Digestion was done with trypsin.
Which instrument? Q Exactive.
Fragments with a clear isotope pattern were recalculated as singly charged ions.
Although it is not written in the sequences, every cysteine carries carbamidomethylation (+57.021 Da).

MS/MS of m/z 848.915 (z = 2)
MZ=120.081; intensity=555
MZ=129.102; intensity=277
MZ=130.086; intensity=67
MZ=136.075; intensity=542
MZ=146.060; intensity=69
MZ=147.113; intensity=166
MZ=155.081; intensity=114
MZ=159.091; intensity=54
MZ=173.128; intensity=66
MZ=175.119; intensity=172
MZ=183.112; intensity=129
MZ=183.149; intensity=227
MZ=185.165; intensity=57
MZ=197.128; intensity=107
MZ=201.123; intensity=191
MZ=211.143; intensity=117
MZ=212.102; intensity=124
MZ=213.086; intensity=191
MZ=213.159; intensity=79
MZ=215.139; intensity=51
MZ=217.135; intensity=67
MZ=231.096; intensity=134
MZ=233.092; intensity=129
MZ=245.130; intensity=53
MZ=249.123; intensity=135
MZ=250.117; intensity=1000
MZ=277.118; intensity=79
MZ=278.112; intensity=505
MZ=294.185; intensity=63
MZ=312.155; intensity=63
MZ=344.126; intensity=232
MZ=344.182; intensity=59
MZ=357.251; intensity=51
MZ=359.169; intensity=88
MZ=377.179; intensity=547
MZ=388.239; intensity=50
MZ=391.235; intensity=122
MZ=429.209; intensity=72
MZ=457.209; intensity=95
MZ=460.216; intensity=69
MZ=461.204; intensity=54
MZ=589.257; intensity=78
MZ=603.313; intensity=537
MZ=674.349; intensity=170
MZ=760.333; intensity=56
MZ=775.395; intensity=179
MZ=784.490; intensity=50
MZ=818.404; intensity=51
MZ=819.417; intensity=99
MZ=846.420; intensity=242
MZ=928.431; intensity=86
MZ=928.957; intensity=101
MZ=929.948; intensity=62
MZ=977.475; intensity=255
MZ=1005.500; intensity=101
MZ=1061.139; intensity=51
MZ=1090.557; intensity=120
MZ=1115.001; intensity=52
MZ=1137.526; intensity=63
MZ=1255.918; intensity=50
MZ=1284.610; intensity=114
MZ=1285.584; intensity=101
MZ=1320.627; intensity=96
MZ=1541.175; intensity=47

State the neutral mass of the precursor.
M = (m/z − 1.00728) × 2 = 1695.815 Da.

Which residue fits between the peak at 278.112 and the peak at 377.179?
They sit 99.067 apart, and that matches valine (V) (residue mass 99.068).

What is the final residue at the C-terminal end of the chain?
It is lysine (K).

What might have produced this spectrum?
  NYVTELMATAPDMLK: 99%

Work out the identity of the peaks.
129.102  y1-H2O
130.086  y1-NH3
136.075  immonium Y
147.113  y1
173.128  internal VT-CO
183.112  internal VT-H2O
201.123  internal VT
213.086  internal PD
217.135  internal LM-CO
231.096  internal TE
245.130  internal LM
250.117  a2
278.112  b2
344.126  internal PDM
344.182  internal TEL
359.169  b3-H2O
377.179  b3
391.235  y3
457.209  internal PDML
460.216  b4-H2O
461.204  b4-NH3
589.257  b5-H2O
603.313  y5
674.349  y6
775.395  y7
977.475  y9
1090.557  y10

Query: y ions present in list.
y1, y3, y5, y6, y7, y9 and y10.

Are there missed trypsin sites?
No site was missed.

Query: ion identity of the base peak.
m/z 250.117 is identified as a2, representing the first 2 residues (NY), charge 1+, minus CO.